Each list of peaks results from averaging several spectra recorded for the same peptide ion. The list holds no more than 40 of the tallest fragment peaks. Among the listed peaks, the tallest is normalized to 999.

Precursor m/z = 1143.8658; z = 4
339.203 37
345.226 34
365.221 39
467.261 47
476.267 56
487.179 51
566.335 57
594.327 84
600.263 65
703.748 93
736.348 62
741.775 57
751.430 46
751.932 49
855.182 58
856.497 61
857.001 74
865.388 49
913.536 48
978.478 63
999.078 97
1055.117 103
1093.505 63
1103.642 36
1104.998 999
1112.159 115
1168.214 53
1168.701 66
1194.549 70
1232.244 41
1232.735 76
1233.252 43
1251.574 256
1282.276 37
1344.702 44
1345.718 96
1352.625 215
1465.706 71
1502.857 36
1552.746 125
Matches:
1. PLQQVSGPLGGRPTLPILGN(+0.98)LLLQVADGTLSLTGTDLEMEMVAR (confidence 90%)
Modified residues: deamidation on N20
Molecular formula: C200H339N53O64S2
Calculated monoisotopic mass: 4571.4343 Da
Intensity explained: 50%
Cleavages seen: 21 of 43
Stretches of unproven order: P1-Q3, S6-L15, P16-I17, L18-N20, A26-L30, M39-E40, V42-R44
Assignments: 1251.574 y11+, 1352.625 y12+, 1552.746 y14+, 1112.159 b22++, 999.078 b20++, 1232.735 b24++, 857.001 b17++ isotope, 1465.706 y13+, 1194.549 y10+, 1168.701 b23++, 978.478 y8+, 1093.505 y9+, 736.348 y6+, 856.497 b17++, 566.335 b5+, 476.267 y4+, 865.388 y7+, 751.932 b15++ isotope, 467.261 b4+, 751.430 b15++, 1233.252 b24++ isotope, 1282.276 b25++, 339.203 b3+, 1103.642 b22-NH3++, 345.226 y3+

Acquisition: The biological material was derived from Escherichia coli. The data were collected using HCD fragmentation.